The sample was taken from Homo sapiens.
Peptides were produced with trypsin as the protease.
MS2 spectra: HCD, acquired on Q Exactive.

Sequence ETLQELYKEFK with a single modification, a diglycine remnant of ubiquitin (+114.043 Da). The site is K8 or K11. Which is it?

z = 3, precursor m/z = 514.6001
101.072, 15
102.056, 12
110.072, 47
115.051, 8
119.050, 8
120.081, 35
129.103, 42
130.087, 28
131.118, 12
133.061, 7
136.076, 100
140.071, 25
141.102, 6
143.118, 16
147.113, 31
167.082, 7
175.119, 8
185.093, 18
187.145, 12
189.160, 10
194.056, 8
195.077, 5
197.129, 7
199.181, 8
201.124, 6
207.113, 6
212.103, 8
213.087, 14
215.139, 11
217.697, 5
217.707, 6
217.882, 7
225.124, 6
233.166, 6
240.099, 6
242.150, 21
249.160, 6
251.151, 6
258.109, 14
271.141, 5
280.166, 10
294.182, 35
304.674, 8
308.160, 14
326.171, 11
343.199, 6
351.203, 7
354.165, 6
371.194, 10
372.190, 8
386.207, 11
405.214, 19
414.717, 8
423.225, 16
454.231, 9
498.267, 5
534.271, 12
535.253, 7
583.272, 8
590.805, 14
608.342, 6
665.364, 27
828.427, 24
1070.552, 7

ETLQELYK(+114.04)EFK, modified at K8. The observation of y1 at 147.113, y2 at 294.182 and y3 at 423.225 is consistent with K8 and inconsistent with K11.

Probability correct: 0.99
Peak identities: imm. Q (101.072); a1 (102.056); imm. F (120.081); y1-H2O (129.103); y1-NH3 (130.087); imm. Y (136.076); y1 (147.113); int TL-CO (187.145); int TL-H2O (197.129); b2-H2O (213.087); int TL (215.139); int QE-H2O (240.099); int LQ (242.150); int QE (258.109); y2 (294.182); b3-H2O (326.171); int TLQ (343.199); int LQE (371.194); int K(+114.04)E (372.190); y3-H2O (405.214); y5²⁺ (414.717); y3 (423.225); b4-H2O (454.231); int YK(+114.04)E (535.253); b5-H2O (583.272); y8-H2O²⁺ (590.805); y4 (665.364); y5 (828.427); y7 (1070.552)